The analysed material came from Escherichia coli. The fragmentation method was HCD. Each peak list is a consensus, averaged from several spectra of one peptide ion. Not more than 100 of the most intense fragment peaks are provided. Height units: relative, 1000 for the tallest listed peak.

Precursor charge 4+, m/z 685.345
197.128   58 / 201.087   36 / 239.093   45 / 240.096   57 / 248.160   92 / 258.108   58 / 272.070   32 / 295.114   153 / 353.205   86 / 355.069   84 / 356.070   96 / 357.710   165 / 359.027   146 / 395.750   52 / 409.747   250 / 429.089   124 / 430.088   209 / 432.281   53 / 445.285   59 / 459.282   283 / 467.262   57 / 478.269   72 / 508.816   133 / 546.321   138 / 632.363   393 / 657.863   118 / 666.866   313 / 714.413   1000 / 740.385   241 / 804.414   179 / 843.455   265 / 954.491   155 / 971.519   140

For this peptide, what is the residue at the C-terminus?
Lysine (K).

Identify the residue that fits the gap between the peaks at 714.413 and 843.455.
Measured gap 129.042 versus residue mass 129.043: a match to glutamate (E).

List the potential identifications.
HKDKPVIVVDGSGM[+15.9949]QC[+57.0215]QEPANALTK, probability 99%

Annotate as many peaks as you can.
int(PV) (197.128) | int(QE-H2O) (240.096) | y2 (248.160) | int(QE) (258.108) | b6++ (353.205) | y7++ (357.710) | b7++ (409.747) | y4 (432.281) | b8++ (459.282) | int(PANAL) (467.262) | b9++ (508.816) | y5 (546.321) | b13-H2O++ (657.863) | b13++ (666.866) | y7 (714.413) | b14++ (740.385) | b15++ (804.414) | y8 (843.455) | y9-NH3 (954.491) | y9 (971.519)